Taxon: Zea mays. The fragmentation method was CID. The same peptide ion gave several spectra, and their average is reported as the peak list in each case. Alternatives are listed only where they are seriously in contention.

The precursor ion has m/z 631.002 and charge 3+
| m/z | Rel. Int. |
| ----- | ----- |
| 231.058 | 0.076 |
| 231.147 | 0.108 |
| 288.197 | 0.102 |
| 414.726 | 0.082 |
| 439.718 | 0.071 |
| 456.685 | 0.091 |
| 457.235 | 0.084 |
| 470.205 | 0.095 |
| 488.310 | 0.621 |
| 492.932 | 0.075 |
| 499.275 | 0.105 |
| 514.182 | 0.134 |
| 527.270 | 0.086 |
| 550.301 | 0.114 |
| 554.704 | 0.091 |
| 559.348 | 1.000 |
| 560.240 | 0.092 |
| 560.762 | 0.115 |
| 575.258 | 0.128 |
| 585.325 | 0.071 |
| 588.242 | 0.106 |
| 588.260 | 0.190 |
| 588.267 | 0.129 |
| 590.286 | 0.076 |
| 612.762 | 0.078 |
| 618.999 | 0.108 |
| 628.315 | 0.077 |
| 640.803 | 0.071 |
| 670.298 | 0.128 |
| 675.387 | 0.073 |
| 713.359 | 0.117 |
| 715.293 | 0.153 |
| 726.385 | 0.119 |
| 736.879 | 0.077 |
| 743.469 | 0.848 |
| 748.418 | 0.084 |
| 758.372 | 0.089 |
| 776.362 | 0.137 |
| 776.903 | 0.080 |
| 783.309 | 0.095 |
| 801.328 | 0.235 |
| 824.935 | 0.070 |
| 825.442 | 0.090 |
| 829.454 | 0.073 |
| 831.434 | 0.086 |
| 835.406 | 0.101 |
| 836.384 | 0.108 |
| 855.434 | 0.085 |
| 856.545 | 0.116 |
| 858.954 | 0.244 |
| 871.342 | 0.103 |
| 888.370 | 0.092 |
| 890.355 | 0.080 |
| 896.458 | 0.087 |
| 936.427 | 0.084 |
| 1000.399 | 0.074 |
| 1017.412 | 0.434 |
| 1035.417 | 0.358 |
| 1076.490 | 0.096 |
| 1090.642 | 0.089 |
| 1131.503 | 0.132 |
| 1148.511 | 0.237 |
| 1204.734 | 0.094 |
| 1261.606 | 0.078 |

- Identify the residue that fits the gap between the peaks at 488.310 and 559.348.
  The observed gap, 71.038, agrees with the residue mass of alanine (A), 71.037.

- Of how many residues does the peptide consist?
  Peptide length = 18 residues.

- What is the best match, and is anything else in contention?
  {"SSSDSSHLSFLLAASILR": "99%"}

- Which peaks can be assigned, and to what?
  288.197 = y2, 488.310 = y4, 559.348 = y5, 743.469 = y7, 856.545 = y8, 1090.642 = y10, 801.328 = b8, 888.370 = b9, 1035.417 = b10, 1148.511 = b11, 1261.606 = b12, 858.954 = b17++, 783.309 = b8-H2O, 1017.412 = b10-H2O

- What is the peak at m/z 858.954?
  The ion observed at m/z 858.954 is b17++. It represents the first 17 residues (SSSDSSHLSFLLAASIL), charge 2+.

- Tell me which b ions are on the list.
  b8, b9, b10, b11, b12 and b17.

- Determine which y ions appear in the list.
  y2, y4, y5, y7, y8 and y10.